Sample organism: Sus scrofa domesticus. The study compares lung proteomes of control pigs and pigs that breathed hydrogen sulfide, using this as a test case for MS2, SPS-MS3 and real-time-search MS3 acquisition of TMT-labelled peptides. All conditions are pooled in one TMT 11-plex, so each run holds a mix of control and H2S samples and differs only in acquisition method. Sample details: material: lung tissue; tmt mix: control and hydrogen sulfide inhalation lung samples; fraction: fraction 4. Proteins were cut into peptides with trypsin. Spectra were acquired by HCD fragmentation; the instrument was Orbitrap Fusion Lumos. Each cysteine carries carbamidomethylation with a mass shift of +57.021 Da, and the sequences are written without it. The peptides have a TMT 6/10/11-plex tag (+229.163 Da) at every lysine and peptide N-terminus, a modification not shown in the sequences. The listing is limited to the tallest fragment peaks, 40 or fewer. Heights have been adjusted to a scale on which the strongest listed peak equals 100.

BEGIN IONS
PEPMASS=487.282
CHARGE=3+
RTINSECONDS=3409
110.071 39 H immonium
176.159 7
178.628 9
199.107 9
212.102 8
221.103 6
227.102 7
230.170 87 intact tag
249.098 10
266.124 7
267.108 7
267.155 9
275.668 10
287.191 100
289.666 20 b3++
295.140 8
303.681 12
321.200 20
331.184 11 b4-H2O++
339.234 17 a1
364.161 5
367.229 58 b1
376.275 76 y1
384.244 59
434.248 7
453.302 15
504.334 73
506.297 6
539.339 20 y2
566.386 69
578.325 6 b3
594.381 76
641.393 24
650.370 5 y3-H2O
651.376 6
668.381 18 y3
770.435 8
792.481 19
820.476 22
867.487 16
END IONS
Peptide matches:
#1 HPNTIEYK [near certain]
Modifications: only the fixed ones | Formula: C61[13C]8H108N14[15N]2O18 | Calculated mass: 1458.8237 Da | Explained intensity: 36%
Apparently also in the isolation window: GPPLPEHQK, 3+, precursor 487.63. Ions: b2 384.244, y2 504.334, b4 594.381, y3 641.393, y4 770.435, b6 820.476, y5 867.487